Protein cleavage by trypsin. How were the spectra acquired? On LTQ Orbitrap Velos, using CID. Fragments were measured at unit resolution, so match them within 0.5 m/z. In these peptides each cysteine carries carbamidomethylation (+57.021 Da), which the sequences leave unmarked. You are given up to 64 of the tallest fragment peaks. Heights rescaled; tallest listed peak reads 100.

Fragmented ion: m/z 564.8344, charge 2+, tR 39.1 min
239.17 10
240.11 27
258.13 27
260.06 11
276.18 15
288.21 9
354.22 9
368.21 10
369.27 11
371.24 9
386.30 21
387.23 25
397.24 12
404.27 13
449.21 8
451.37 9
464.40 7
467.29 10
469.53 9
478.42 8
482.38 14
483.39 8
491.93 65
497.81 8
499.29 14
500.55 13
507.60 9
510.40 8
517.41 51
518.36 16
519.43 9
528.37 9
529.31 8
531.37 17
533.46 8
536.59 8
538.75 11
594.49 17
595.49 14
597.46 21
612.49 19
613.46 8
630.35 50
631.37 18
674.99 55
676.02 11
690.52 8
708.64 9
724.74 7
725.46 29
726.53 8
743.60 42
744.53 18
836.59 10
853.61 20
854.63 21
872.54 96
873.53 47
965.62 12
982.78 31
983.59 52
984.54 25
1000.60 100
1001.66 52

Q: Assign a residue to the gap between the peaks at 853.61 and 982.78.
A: Taking the difference yields 129.17, in agreement with glutamate (E), residue mass 129.04.

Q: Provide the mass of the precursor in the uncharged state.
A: It is 1127.654 Da, since (m/z − 1.00728) × 2 gives that value.

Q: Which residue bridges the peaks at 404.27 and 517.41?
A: The interval measures 113.14 and matches leucine or isoleucine (L/I), residue mass 113.08.

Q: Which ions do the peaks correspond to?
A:
  276.18 y2 +EK
  404.27 y3 +Q
  517.41 y4 +L
  630.35 y5 +L
  743.60 y6 +L
  872.54 y7 +E
  1000.60 y8 +Q
  386.30 b3 +KQE
  499.29 b4 +L
  612.49 b5 +L
  725.46 b6 +L
  853.61 b7 +Q
  982.78 b8 +E
  854.63 y7-18
  983.59 y8-17
  239.17 b2-18
  368.21 b3-18
  369.27 b3-17
  482.38 b4-17
  594.49 b5-18
  836.59 b7-17
  965.62 b8-17
  491.93 b8(2+) or y8-18(2+)
  518.36 y4 M+1
  631.37 y5 M+1
  744.53 y6 M+1
  873.53 y7 M+1
  984.54 y8-17 M+1
  1001.66 y8 M+1

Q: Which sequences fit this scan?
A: KQELLLQEK 99%